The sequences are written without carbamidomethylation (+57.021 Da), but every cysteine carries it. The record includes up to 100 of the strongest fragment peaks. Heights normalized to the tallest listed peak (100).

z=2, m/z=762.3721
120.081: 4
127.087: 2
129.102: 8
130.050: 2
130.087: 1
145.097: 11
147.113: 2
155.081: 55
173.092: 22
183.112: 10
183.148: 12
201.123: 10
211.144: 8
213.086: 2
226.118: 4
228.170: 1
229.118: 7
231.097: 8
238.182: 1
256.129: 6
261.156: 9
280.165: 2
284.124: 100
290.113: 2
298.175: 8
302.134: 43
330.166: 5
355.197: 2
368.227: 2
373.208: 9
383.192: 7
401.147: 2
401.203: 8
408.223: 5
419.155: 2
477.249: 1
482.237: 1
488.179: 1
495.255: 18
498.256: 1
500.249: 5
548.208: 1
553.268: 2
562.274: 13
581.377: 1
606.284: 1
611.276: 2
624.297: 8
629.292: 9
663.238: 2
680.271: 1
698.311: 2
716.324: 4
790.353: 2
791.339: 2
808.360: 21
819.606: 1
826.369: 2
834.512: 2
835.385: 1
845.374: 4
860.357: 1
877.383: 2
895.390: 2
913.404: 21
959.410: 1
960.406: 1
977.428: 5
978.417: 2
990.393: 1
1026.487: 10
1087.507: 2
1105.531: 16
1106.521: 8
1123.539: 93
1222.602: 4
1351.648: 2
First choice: ATEVPLSW(ox)ESFNK
Est. probability: 0.90
Mods: oxidation on W8 | Formula: C69H102N16O23 | Calculated mass: 1522.7304 Da | Explained intensity: 91% | Bond coverage: 11 of 12 | Source protein: Scinderin (Scin, Q60604) | Residues: 150-162 | Residues whose order the peaks leave open: A1-T2
Assigned peaks: immonium F (120.081); y1-H2O+ (129.102); y1-NH3+ (130.087); a2+ (145.097); y1+ (147.113); b2-H2O+ (155.081); b2+ (173.092); LS-H2O internal (183.112); PL-CO internal (183.148); LS internal (201.123); PL internal (211.144); TE-H2O internal (213.086); EV internal (229.118); TE internal (231.097); y2+ (261.156); PLS-H2O internal (280.165); b3-H2O+ (284.124); SW(ox) internal (290.113); PLS internal (298.175); b3+ (302.134); TEV internal (330.166); a4+ (373.208); b4-H2O+ (383.192); SW(ox)E-H2O internal (401.147); b4+ (401.203); y3+ (408.223); SW(ox)E internal (419.155); y4-H2O+ (477.249); y4+ (495.255); b5+ (498.256); PLSW(ox) internal (500.249); y9-H2O++ (553.268); y9++ (562.274); y5-H2O+ (606.284); y5+ (624.297); PLSW(ox)E internal (629.292); PLSW(ox)ES internal (716.324); y6-H2O+ (808.360); y6+ (826.369); y7-H2O+ (895.390); y7+ (913.404); y8+ (1026.487); y9-H2O+ (1105.531); y9-NH3+ (1106.521); y9+ (1123.539); y10+ (1222.602); y11+ (1351.648)

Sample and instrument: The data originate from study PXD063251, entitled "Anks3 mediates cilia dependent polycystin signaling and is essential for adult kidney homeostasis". Sample from Mus musculus. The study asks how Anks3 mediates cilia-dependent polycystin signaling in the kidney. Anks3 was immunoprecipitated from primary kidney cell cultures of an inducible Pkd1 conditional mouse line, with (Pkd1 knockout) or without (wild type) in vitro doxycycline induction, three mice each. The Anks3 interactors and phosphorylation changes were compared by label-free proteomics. Recorded for this sample: strain: Pkd1 flox/flox; Pax8rtTA; TetOCre; material: primary kidney cell culture; extract: anti-Anks3 immunoprecipitate, 75 kDa gel band. enzyme=trypsin. Instrument: Q Exactive Plus.